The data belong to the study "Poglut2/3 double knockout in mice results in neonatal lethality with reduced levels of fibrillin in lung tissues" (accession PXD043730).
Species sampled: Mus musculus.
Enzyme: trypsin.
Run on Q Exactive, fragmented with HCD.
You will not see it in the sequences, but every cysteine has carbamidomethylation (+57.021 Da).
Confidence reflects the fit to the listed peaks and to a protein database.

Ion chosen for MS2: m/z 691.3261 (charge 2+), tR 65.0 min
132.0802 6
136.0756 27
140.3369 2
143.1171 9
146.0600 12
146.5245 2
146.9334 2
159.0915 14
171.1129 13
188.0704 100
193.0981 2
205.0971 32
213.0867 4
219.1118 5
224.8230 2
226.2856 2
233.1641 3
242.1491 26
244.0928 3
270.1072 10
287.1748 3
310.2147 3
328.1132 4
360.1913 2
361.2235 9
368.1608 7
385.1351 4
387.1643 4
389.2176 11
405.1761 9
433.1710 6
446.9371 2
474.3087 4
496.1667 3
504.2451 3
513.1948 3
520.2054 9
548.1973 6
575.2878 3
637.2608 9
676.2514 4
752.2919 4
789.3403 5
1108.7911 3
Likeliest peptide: GLAFIQDPDGYW
Assignment confidence: 99%
Error: +1.9 ppm | Matched intensity: 47% | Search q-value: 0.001 | Cleavage: one end was not made by the enzyme | Residues whose order the peaks leave open: G1-L2, I5-Q6, P8-G10
Peak annotations: 136.0756 (imm Y) | 143.1171 (a2) | 159.0915 (imm W) | 171.1129 (b2) | 205.0971 (y1) | 242.1491 (b3) | 270.1072 (internal-PDG) | 328.1132 (internal-DPD) | 361.2235 (a4) | 368.1608 (y2) | 385.1351 (internal-DPDG) | 389.2176 (b4) | 433.1710 (internal-PDGY) | 504.2451 (internal-FIQD) | 637.2608 (y5) | 752.2919 (y6)